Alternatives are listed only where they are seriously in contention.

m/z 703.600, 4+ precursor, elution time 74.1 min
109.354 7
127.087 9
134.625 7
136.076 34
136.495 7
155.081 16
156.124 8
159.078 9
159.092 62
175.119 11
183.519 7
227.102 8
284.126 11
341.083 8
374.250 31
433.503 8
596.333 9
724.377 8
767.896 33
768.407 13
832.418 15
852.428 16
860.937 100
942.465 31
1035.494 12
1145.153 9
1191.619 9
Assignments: 860.937 y(15)(2+) | 159.092 W immonium | 767.896 y(13)(2+) | 374.250 y(3) | 852.428 y(15)-NH3(2+) | 155.081 b(2) | 832.418 y(14)(2+) | 175.119 y(1) | 284.126 b(3) | 127.087 a(2) | 227.102 PE internal | 724.377 y(12)(2+)
Assignment: GPELLTM(+15.99)WFGESEANVREIFDKAR (0.90)
Modified residues: oxidation on M7
Monoisotopic mass: 2810.3698 Da
Matched intensity: 64%
Cleavages seen: 8 of 23
Source protein: Transitional endoplasmic reticulum ATPase (VCP, P55072)
Taxon: Homo sapiens
Stretches of unproven order: G1-P2, L4-F9, E13-D21, K22-A23

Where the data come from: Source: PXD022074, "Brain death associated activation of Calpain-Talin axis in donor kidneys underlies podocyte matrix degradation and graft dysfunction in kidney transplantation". Sample source (organism): Homo sapiens. Recorded for this sample: run type: fraction series; material: kidney cortex biopsy, pooled; fraction: gel slice 08. The digestion used trypsin. The instrument in this experiment was Q Exactive HF.